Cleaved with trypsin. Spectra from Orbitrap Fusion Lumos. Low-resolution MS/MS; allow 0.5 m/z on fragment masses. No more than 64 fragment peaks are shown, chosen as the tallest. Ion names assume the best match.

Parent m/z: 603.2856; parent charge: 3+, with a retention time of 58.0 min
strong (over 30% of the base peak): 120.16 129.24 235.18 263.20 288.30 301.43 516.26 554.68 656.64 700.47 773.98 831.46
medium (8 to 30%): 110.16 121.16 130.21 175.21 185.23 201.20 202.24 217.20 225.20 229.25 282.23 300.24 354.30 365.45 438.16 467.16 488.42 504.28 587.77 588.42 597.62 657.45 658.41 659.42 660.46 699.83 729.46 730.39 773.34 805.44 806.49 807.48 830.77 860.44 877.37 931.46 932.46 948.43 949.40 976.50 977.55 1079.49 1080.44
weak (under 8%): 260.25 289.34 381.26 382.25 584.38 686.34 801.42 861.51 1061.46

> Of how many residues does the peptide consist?
Length: 15 residues.

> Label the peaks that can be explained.
y1 +R 175.21; y2 +I 288.30; y4 +SE 504.28; y5^2 +P 301.43; y6 +K 729.46; y6^2 365.45; y7 +M 860.44; y8 +A 931.46; y10^2 +NE 587.77; y11^2 +H 656.64; y11^3 438.16; y12^2 +S 699.83; y12^3 467.16; y13^2 +F 773.34; y13^3 516.26; y14^3 +D 554.68; b2 +FD 263.20; b7 877.37; b8 +A 948.43; b9 +M 1079.49; y5-NH3 584.38; b9-H2O 1061.46; a2 235.18; a3 382.25; parent-H2O^3 597.62; imm. H 110.16; imm. F 120.16; y7 isotope 861.51

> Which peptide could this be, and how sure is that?
FDFSHNEAMKPSEIR
Assignment confidence: almost certain

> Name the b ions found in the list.
b2, b7, b8 and b9.

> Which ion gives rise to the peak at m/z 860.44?
For m/z 860.44, the assignment is y7: the last 7 residues (MKPSEIR), charge 1+.